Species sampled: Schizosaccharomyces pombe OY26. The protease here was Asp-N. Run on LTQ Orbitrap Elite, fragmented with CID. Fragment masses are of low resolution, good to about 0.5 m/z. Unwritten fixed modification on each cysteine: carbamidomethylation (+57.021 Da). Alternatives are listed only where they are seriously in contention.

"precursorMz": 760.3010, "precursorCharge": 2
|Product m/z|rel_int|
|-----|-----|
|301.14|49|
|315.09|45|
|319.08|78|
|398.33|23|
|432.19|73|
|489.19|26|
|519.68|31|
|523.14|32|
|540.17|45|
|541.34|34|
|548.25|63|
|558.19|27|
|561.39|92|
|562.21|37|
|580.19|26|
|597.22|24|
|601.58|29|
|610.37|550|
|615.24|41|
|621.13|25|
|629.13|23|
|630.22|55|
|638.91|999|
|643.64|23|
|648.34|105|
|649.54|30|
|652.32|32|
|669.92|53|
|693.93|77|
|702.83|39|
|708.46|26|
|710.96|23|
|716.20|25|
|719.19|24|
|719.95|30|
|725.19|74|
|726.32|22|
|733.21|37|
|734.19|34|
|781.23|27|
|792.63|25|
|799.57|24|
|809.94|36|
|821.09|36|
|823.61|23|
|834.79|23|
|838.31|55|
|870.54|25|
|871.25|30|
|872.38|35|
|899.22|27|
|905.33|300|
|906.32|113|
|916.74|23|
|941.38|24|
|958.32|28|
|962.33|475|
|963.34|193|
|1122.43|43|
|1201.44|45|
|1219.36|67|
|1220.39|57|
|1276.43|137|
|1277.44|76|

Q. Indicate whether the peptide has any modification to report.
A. No, none to report.

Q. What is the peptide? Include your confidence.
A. DQGPCGPCSEIHY
Confidence in the match: 0.99

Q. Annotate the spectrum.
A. [(638.91, "y11(2+)"), (610.37, "y10(2+)"), (962.33, "y8"), (905.33, "y7"), (963.34, "y8 isotope"), (1276.43, "y11"), (906.32, "y7 isotope"), (648.34, "y5"), (561.39, "y4"), (319.08, "y2"), (1277.44, "y11 isotope"), (432.19, "y3"), (1219.36, "y10"), (1220.39, "y10 isotope"), (630.22, "y5-H2O"), (540.17, "b5-H2O"), (1122.43, "y9"), (615.24, "b6"), (562.21, "y4 isotope"), (872.38, "b8"), (558.19, "b5"), (941.38, "b9-H2O"), (597.22, "b6-H2O")]

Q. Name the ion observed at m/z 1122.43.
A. The identity of the m/z 1122.43 peak is y9: the last 9 residues (CGPCSEIHY), charge 1+.

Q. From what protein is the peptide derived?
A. Alanine--tRNA ligase (ala1, O13914), residues 185 to 197.

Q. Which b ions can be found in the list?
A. b5, b6 and b8.